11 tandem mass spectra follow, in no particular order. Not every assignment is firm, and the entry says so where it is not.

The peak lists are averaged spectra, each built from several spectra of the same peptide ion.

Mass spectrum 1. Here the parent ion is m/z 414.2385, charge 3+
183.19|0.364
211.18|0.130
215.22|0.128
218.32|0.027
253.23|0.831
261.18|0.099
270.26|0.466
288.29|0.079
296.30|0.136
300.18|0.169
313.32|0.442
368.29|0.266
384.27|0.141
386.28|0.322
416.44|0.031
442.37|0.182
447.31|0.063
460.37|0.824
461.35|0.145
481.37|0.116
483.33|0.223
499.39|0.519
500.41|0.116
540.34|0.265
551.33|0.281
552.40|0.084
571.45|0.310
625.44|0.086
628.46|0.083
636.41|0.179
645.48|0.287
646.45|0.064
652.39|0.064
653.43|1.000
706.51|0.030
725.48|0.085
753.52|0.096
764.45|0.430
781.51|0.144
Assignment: LRDPNGQVTLK - probable, 90%
Residues the ladder does not order: L1-R2, D3-N5, V8-K11
Ion assignments:
183.19|0.364 (?)
211.18|0.130 (?)
215.22|0.128 (?)
218.32|0.027 (?)
253.23|0.831 (b2-NH3)
261.18|0.099 (?)
270.26|0.466 (b2)
288.29|0.079 (?)
296.30|0.136 (?)
300.18|0.169 (?)
313.32|0.442 (?)
368.29|0.266 (b3-NH3)
384.27|0.141 (?)
386.28|0.322 (?)
416.44|0.031 (?)
442.37|0.182 (y4-H2O)
447.31|0.063 (?)
460.37|0.824 (y4)
461.35|0.145 (y4+i)
481.37|0.116 (?)
483.33|0.223 (?)
499.39|0.519 (?)
500.41|0.116 (?)
540.34|0.265 (?)
551.33|0.281 (?)
552.40|0.084 (?)
571.45|0.310 (?)
625.44|0.086 (?)
628.46|0.083 (y6-NH3)
636.41|0.179 (b6-NH3)
645.48|0.287 (y6)
646.45|0.064 (y6+i)
652.39|0.064 (?)
653.43|1.000 (b6)
706.51|0.030 (?)
725.48|0.085 (?)
753.52|0.096 (?)
764.45|0.430 (?)
781.51|0.144 (b7)

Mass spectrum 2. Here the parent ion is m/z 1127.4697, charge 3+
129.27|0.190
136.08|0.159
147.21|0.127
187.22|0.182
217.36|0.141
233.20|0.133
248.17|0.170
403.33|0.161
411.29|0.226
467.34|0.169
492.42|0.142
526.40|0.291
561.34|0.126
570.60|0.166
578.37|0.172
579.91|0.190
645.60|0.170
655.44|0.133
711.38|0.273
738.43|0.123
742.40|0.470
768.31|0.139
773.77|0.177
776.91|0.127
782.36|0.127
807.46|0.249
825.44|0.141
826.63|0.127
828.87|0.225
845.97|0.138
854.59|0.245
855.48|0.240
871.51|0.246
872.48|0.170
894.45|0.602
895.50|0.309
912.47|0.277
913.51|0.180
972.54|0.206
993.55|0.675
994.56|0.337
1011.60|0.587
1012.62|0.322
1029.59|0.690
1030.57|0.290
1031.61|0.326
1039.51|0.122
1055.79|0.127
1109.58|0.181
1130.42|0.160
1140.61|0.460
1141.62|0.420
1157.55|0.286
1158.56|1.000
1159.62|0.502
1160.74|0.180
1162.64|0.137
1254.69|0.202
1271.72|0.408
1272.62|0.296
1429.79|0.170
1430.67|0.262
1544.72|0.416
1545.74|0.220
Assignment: NNHTEDGGSVFIGEDTYN[Deamidated]GSQQGTESEDYTK - probable, 85%; alternatively NNHTEDGGSVFIGEDTYNGSQ[Deamidated]QGTESEDYTK - unlikely, 15%
Residues the ladder does not order: N1-T4, E5-D6, G13-T16, N18-Q21
Ion assignments under the best match:
129.27|0.190 (y1-H2O)
136.08|0.159 (Imm-Y)
147.21|0.127 (y1)
187.22|0.182 (?)
217.36|0.141 (?)
233.20|0.133 (?)
248.17|0.170 (y2)
403.33|0.161 (?)
411.29|0.226 (y3)
467.34|0.169 (b4)
492.42|0.142 (?)
526.40|0.291 (y4)
561.34|0.126 (?)
570.60|0.166 (?)
578.37|0.172 (b5-H2O)
579.91|0.190 (?)
645.60|0.170 (?)
655.44|0.133 (y5)
711.38|0.273 (b6)
738.43|0.123 (?)
742.40|0.470 (y6)
768.31|0.139 (b7)
773.77|0.177 (?)
776.91|0.127 (?)
782.36|0.127 (?)
807.46|0.249 (b8-H2O)
825.44|0.141 (b8)
826.63|0.127 (?)
828.87|0.225 (?)
845.97|0.138 (?)
854.59|0.245 (y15(2+))
855.48|0.240 (?)
871.51|0.246 (y7)
872.48|0.170 (y7+i)
894.45|0.602 (b9-H2O)
895.50|0.309 (b9-H2O+i)
912.47|0.277 (b9)
913.51|0.180 (b9+i)
972.54|0.206 (y8)
993.55|0.675 (b10-H2O)
994.56|0.337 (b10-H2O+i)
1011.60|0.587 (b10)
1012.62|0.322 (b10+i)
1029.59|0.690 (y9)
1030.57|0.290 (y9+i)
1031.61|0.326 (?)
1039.51|0.122 (b20-H2O(2+))
1055.79|0.127 (y19(2+))
1109.58|0.181 (?)
1130.42|0.160 (?)
1140.61|0.460 (b11-H2O or y10-NH3)
1141.62|0.420 (?)
1157.55|0.286 (y10)
1158.56|1.000 (b11)
1159.62|0.502 (b11+i)
1160.74|0.180 (?)
1162.64|0.137 (?)
1254.69|0.202 (b12-NH3)
1271.72|0.408 (b12)
1272.62|0.296 (b12+i)
1429.79|0.170 (y13 or a14)
1430.67|0.262 (?)
1544.72|0.416 (y14)
1545.74|0.220 (y14+i)

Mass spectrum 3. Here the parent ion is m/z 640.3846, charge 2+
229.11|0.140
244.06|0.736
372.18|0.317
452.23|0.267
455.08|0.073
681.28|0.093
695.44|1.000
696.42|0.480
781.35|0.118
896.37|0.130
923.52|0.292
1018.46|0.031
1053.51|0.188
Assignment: LNELDPLLKPK - probable, 90%
Residues the ladder does not order: L1-E3, L4-D5, P6-L8, P10-K11
Ion assignments:
229.11|0.140 (?)
244.06|0.736 (y2)
372.18|0.317 (y3)
452.23|0.267 (b4-H2O)
455.08|0.073 (?)
681.28|0.093 (?)
695.44|1.000 (y6)
696.42|0.480 (y6+i)
781.35|0.118 (?)
896.37|0.130 (?)
923.52|0.292 (y8)
1018.46|0.031 (b9-H2O)
1053.51|0.188 (?)

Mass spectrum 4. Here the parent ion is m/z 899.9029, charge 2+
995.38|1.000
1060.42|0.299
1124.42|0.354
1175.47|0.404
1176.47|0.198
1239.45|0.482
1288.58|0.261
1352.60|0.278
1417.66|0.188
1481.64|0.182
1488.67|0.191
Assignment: M[Oxidation]VAELDEPAEM[Oxidation]NYVR - probable, 90%
Residues the ladder does not order: M1-A3, P8-R15
Ion assignments:
995.38|1.000 (y8)
1060.42|0.299 (?)
1124.42|0.354 (y9)
1175.47|0.404 (?)
1176.47|0.198 (?)
1239.45|0.482 (y10)
1288.58|0.261 (?)
1352.60|0.278 (y11)
1417.66|0.188 (?)
1481.64|0.182 (y12)
1488.67|0.191 (?)

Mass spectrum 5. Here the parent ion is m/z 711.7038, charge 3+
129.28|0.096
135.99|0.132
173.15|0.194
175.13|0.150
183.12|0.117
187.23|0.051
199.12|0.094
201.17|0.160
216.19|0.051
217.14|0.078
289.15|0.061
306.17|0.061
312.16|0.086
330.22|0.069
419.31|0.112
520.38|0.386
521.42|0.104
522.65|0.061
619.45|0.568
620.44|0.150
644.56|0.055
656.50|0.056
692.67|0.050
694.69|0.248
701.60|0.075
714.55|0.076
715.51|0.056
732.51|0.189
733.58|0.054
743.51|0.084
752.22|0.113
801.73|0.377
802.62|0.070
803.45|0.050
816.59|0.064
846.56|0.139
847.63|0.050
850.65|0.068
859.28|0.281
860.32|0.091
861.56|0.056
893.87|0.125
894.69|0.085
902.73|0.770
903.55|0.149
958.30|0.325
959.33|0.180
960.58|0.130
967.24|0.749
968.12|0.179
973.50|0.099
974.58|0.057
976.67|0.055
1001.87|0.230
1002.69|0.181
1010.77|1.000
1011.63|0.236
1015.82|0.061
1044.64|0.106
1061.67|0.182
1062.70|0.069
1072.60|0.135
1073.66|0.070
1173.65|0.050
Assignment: LSESDVDRAVTNNLVTLMR - confident, 99%
Residues the ladder does not order: R8-A9
Ion assignments:
129.28|0.096 (?)
135.99|0.132 (?)
173.15|0.194 (a2)
175.13|0.150 (y1)
183.12|0.117 (b2-H2O)
187.23|0.051 (?)
199.12|0.094 (?)
201.17|0.160 (b2)
216.19|0.051 (?)
217.14|0.078 (?)
289.15|0.061 (y2-NH3)
306.17|0.061 (y2)
312.16|0.086 (b3-H2O)
330.22|0.069 (b3)
419.31|0.112 (y3)
520.38|0.386 (y4)
521.42|0.104 (y4+i)
522.65|0.061 (?)
619.45|0.568 (y5)
620.44|0.150 (y5+i)
644.56|0.055 (b12(2+))
656.50|0.056 (?)
692.67|0.050 (?)
694.69|0.248 (y12(2+))
701.60|0.075 (b13(2+))
714.55|0.076 (y6-H2O)
715.51|0.056 (?)
732.51|0.189 (y6)
733.58|0.054 (y6+i)
743.51|0.084 (?)
752.22|0.113 (y13(2+))
801.73|0.377 (y14(2+))
802.62|0.070 (?)
803.45|0.050 (?)
816.59|0.064 (?)
846.56|0.139 (y7)
847.63|0.050 (y7+i)
850.65|0.068 (?)
859.28|0.281 (y15(2+))
860.32|0.091 (?)
861.56|0.056 (?)
893.87|0.125 (?)
894.69|0.085 (?)
902.73|0.770 (y16(2+))
903.55|0.149 (?)
958.30|0.325 (y17-H2O(2+))
959.33|0.180 (?)
960.58|0.130 (y8)
967.24|0.749 (y17(2+))
968.12|0.179 (?)
973.50|0.099 (b9)
974.58|0.057 (b9+i)
976.67|0.055 (?)
1001.87|0.230 (?)
1002.69|0.181 (?)
1010.77|1.000 (y18(2+))
1011.63|0.236 (?)
1015.82|0.061 (?)
1044.64|0.106 (y9-NH3 or a10)
1061.67|0.182 (y9)
1062.70|0.069 (y9+i)
1072.60|0.135 (b10)
1073.66|0.070 (b10+i)
1173.65|0.050 (b11)

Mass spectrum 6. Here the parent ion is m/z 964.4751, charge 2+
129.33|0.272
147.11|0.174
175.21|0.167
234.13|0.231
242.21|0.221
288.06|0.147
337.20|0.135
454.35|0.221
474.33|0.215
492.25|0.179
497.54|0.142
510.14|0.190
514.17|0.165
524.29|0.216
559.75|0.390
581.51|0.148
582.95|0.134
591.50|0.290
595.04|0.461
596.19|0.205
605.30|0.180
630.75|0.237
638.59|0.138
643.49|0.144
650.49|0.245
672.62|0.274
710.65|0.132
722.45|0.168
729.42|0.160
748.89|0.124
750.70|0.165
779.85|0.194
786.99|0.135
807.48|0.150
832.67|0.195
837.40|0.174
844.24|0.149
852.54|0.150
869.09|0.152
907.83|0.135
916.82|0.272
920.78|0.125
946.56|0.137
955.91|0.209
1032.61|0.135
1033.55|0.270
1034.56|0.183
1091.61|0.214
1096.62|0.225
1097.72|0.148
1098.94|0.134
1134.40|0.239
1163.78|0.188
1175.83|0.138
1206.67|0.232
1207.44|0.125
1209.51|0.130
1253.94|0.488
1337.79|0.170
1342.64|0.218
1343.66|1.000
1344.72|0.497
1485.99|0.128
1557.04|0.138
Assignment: LQETLHDMQLQVEESK - confident, 99%
Residues the ladder does not order: L1-Q2, E3-L5, M8-Q9, L10-Q11
Ion assignments:
129.33|0.272 (?)
147.11|0.174 (y1)
175.21|0.167 (?)
234.13|0.231 (y2)
242.21|0.221 (b2)
288.06|0.147 (?)
337.20|0.135 (?)
454.35|0.221 (b4-H2O)
474.33|0.215 (y4-H2O)
492.25|0.179 (y4)
497.54|0.142 (?)
510.14|0.190 (?)
514.17|0.165 (?)
524.29|0.216 (?)
559.75|0.390 (?)
581.51|0.148 (?)
582.95|0.134 (?)
591.50|0.290 (y5)
595.04|0.461 (y10-H2O(2+))
596.19|0.205 (?)
605.30|0.180 (?)
630.75|0.237 (?)
638.59|0.138 (?)
643.49|0.144 (?)
650.49|0.245 (?)
672.62|0.274 (y11(2+))
710.65|0.132 (?)
722.45|0.168 (b6)
729.42|0.160 (?)
748.89|0.124 (?)
750.70|0.165 (?)
779.85|0.194 (?)
786.99|0.135 (?)
807.48|0.150 (?)
832.67|0.195 (y7)
837.40|0.174 (b7)
844.24|0.149 (y14(2+))
852.54|0.150 (?)
869.09|0.152 (?)
907.83|0.135 (?)
916.82|0.272 (?)
920.78|0.125 (?)
946.56|0.137 (?)
955.91|0.209 (?)
1032.61|0.135 (?)
1033.55|0.270 (?)
1034.56|0.183 (?)
1091.61|0.214 (y9)
1096.62|0.225 (b9)
1097.72|0.148 (b9+i)
1098.94|0.134 (?)
1134.40|0.239 (?)
1163.78|0.188 (?)
1175.83|0.138 (?)
1206.67|0.232 (y10)
1207.44|0.125 (?)
1209.51|0.130 (?)
1253.94|0.488 (?)
1337.79|0.170 (b11)
1342.64|0.218 (?)
1343.66|1.000 (y11)
1344.72|0.497 (y11+i)
1485.99|0.128 (?)
1557.04|0.138 (?)

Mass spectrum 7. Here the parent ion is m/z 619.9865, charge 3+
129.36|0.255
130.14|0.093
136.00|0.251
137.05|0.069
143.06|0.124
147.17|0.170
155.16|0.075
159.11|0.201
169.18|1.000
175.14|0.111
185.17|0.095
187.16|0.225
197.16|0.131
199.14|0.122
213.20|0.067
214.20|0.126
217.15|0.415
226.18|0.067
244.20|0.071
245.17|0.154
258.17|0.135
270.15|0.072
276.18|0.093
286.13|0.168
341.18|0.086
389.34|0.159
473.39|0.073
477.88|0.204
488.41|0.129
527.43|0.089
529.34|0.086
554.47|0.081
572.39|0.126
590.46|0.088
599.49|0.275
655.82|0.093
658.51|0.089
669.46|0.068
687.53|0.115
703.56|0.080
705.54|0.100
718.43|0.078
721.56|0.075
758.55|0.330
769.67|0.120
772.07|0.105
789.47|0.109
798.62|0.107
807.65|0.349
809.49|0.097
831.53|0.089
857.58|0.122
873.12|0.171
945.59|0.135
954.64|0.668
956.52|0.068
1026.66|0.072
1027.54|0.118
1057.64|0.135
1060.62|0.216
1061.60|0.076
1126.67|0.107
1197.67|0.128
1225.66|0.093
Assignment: LMATMLHN[Deamidated]GTEAVVLEK - confident, 99%
Residues the ladder does not order: G9-E11, A12-V13
Ion assignments:
129.36|0.255 (?)
130.14|0.093 (?)
136.00|0.251 (?)
137.05|0.069 (?)
143.06|0.124 (?)
147.17|0.170 (y1)
155.16|0.075 (?)
159.11|0.201 (?)
169.18|1.000 (?)
175.14|0.111 (?)
185.17|0.095 (?)
187.16|0.225 (?)
197.16|0.131 (?)
199.14|0.122 (?)
213.20|0.067 (?)
214.20|0.126 (?)
217.15|0.415 (a2)
226.18|0.067 (?)
244.20|0.071 (?)
245.17|0.154 (b2)
258.17|0.135 (y2-H2O)
270.15|0.072 (?)
276.18|0.093 (y2)
286.13|0.168 (?)
341.18|0.086 (?)
389.34|0.159 (y3)
473.39|0.073 (y9(2+))
477.88|0.204 (?)
488.41|0.129 (y4)
527.43|0.089 (b10-H2O(2+))
529.34|0.086 (?)
554.47|0.081 (?)
572.39|0.126 (?)
590.46|0.088 (y11-H2O(2+))
599.49|0.275 (y11(2+))
655.82|0.093 (y12(2+))
658.51|0.089 (y6)
669.46|0.068 (?)
687.53|0.115 (?)
703.56|0.080 (?)
705.54|0.100 (?)
718.43|0.078 (?)
721.56|0.075 (y13(2+))
758.55|0.330 (?)
769.67|0.120 (?)
772.07|0.105 (y14(2+))
789.47|0.109 (?)
798.62|0.107 (y15-H2O(2+) or b7)
807.65|0.349 (y15(2+))
809.49|0.097 (?)
831.53|0.089 (?)
857.58|0.122 (?)
873.12|0.171 (y16(2+))
945.59|0.135 (y9)
954.64|0.668 (?)
956.52|0.068 (?)
1026.66|0.072 (?)
1027.54|0.118 (?)
1057.64|0.135 (?)
1060.62|0.216 (y10)
1061.60|0.076 (y10+i)
1126.67|0.107 (?)
1197.67|0.128 (y11)
1225.66|0.093 (?)

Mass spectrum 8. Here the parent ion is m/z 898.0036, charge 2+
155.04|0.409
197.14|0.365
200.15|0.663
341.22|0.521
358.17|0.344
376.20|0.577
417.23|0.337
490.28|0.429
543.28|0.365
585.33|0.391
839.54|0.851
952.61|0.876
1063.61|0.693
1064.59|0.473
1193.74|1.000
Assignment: LNFNLLQLLYSSELK - possible, 60%; alternatively anything else - possible, 40%
Ion assignments:
155.04|0.409 (?)
197.14|0.365 (?)
200.15|0.663 (a2)
341.22|0.521 (?)
358.17|0.344 (b3-NH3)
376.20|0.577 (?)
417.23|0.337 (?)
490.28|0.429 (?)
543.28|0.365 (?)
585.33|0.391 (b5-NH3)
839.54|0.851 (y7)
952.61|0.876 (y8)
1063.61|0.693 (?)
1064.59|0.473 (?)
1193.74|1.000 (y10)

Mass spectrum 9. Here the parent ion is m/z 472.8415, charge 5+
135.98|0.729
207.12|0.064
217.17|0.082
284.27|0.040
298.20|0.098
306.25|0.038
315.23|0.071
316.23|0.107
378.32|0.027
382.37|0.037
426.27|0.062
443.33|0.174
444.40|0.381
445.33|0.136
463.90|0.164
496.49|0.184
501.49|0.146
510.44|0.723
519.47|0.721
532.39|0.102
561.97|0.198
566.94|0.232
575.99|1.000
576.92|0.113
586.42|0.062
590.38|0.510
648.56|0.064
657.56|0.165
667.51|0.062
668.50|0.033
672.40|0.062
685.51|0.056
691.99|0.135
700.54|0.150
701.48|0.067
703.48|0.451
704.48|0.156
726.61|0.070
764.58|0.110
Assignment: PHGHGDVHSLLYSSGLLEQWK - probable, 90%
Residues the ladder does not order: P1-V7, H8-L10, S13-L16, E18-K21
Ion assignments:
135.98|0.729 (Imm-Y)
207.12|0.064 (a2)
217.17|0.082 (b2-H2O)
284.27|0.040 (?)
298.20|0.098 (?)
306.25|0.038 (?)
315.23|0.071 (y2-H2O)
316.23|0.107 (y2-NH3)
378.32|0.027 (?)
382.37|0.037 (?)
426.27|0.062 (?)
443.33|0.174 (y3-H2O)
444.40|0.381 (?)
445.33|0.136 (?)
463.90|0.164 (?)
496.49|0.184 (?)
501.49|0.146 (?)
510.44|0.723 (b10-H2O(2+))
519.47|0.721 (b10(2+))
532.39|0.102 (?)
561.97|0.198 (?)
566.94|0.232 (b11-H2O(2+))
575.99|1.000 (b11(2+))
576.92|0.113 (?)
586.42|0.062 (?)
590.38|0.510 (y4)
648.56|0.064 (b12-H2O(2+))
657.56|0.165 (b12(2+))
667.51|0.062 (?)
668.50|0.033 (?)
672.40|0.062 (a7)
685.51|0.056 (y5-H2O)
691.99|0.135 (b13-H2O(2+))
700.54|0.150 (b7)
701.48|0.067 (b7+i)
703.48|0.451 (y5)
704.48|0.156 (y5+i)
726.61|0.070 (?)
764.58|0.110 (?)

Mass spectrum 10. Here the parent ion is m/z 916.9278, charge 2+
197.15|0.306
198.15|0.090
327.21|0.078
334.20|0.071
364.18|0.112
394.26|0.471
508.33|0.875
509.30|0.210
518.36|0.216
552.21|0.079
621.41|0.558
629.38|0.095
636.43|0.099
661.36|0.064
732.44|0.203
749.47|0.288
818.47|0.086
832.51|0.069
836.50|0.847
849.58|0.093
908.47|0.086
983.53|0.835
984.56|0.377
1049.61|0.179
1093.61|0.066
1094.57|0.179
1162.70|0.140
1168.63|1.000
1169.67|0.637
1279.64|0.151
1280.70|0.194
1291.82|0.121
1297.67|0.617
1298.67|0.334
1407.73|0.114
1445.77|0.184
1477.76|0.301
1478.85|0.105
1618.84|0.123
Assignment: LTSSFEGQFSQLNSC[Carbamidomethyl]K - confident, 99%
Residues the ladder does not order: L1-T2, S3-F5, G7-Q8, S14-K16
Ion assignments:
197.15|0.306 (b2-H2O)
198.15|0.090 (?)
327.21|0.078 (?)
334.20|0.071 (?)
364.18|0.112 (?)
394.26|0.471 (y3)
508.33|0.875 (y4)
509.30|0.210 (y4+i)
518.36|0.216 (b5-H2O)
552.21|0.079 (?)
621.41|0.558 (y5)
629.38|0.095 (?)
636.43|0.099 (?)
661.36|0.064 (?)
732.44|0.203 (y6-NH3)
749.47|0.288 (y6)
818.47|0.086 (y7-H2O)
832.51|0.069 (b8-H2O)
836.50|0.847 (y7)
849.58|0.093 (?)
908.47|0.086 (?)
983.53|0.835 (y8)
984.56|0.377 (y8+i)
1049.61|0.179 (?)
1093.61|0.066 (y9-H2O)
1094.57|0.179 (y9-NH3)
1162.70|0.140 (?)
1168.63|1.000 (y10)
1169.67|0.637 (y10+i)
1279.64|0.151 (y11-H2O)
1280.70|0.194 (y11-NH3)
1291.82|0.121 (?)
1297.67|0.617 (y11)
1298.67|0.334 (y11+i)
1407.73|0.114 (?)
1445.77|0.184 (?)
1477.76|0.301 (?)
1478.85|0.105 (?)
1618.84|0.123 (y14)

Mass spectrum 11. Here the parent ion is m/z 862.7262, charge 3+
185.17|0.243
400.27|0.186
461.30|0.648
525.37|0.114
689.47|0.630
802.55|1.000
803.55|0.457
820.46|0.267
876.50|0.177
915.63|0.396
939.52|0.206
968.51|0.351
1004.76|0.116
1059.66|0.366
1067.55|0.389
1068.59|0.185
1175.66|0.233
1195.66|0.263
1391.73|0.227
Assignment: LFFHDC[Carbamidomethyl]FVQ[Deamidated]GC[Carbamidomethyl]DGSILLDAGGEK - probable, 90%
Residues the ladder does not order: L1-C6, F7-Q9, G10-D12, G13-S14, L17-D18, A19-K23
Ion assignments:
185.17|0.243 (?)
400.27|0.186 (?)
461.30|0.648 (y5)
525.37|0.114 (?)
689.47|0.630 (y7)
802.55|1.000 (y8)
803.55|0.457 (y8+i)
820.46|0.267 (b6)
876.50|0.177 (?)
915.63|0.396 (y9)
939.52|0.206 (a7)
968.51|0.351 (?)
1004.76|0.116 (?)
1059.66|0.366 (y11)
1067.55|0.389 (?)
1068.59|0.185 (?)
1175.66|0.233 (?)
1195.66|0.263 (b9)
1391.73|0.227 (y14)

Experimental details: The analysed material came from Zea mays. Fragmentation method: HCD. Fragments were measured at unit resolution, so match them within 0.5 m/z.